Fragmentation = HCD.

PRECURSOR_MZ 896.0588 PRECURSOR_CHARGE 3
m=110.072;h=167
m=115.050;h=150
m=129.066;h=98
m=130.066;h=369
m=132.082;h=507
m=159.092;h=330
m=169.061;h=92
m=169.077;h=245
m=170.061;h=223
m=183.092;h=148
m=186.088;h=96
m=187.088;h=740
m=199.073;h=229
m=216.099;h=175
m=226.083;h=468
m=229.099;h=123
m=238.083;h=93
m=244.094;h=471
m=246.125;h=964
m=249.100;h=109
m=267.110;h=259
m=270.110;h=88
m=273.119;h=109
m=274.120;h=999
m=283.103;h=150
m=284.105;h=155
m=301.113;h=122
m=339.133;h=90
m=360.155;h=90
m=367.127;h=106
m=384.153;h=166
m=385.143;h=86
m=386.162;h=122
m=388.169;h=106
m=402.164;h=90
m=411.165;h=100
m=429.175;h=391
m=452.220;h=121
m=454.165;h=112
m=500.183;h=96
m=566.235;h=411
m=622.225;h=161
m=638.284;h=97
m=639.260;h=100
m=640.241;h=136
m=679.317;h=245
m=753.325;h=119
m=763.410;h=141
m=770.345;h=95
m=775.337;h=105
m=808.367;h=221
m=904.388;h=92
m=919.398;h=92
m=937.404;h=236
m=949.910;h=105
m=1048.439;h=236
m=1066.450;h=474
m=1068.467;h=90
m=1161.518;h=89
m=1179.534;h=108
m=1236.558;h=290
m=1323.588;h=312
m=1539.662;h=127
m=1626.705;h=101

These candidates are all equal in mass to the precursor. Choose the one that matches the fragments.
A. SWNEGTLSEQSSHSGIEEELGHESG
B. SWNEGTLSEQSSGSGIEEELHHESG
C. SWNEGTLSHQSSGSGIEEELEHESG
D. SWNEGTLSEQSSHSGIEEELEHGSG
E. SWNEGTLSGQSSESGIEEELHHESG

E.

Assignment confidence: 98%
Interpreted peaks:
mz,ion
429.175,y_4
566.235,y_5
679.317,y_6
808.367,y_7
937.404,y_8
1066.450,y_9
1179.534,y_10
1236.558,y_11
1323.588,y_12
1539.662,y_14
1626.705,y_15
949.910,y_18 2+
274.120,b_2
388.169,b_3
411.165,y_4-H2O
919.398,y_8-H2O
1048.439,y_9-H2O
1161.518,y_10-H2O
500.183,b_4-NH3
246.125,a_2
186.088,int(GQ)
216.099,int(QS)
226.083,int(NE-H2O)
244.094,int(NE)
249.100,int(HE-H2O)
267.110,int(HE)
273.119,int(SGQ)
360.155,int(SGQS)
402.164,int(NEGT)
110.072,imm. H
159.092,imm. W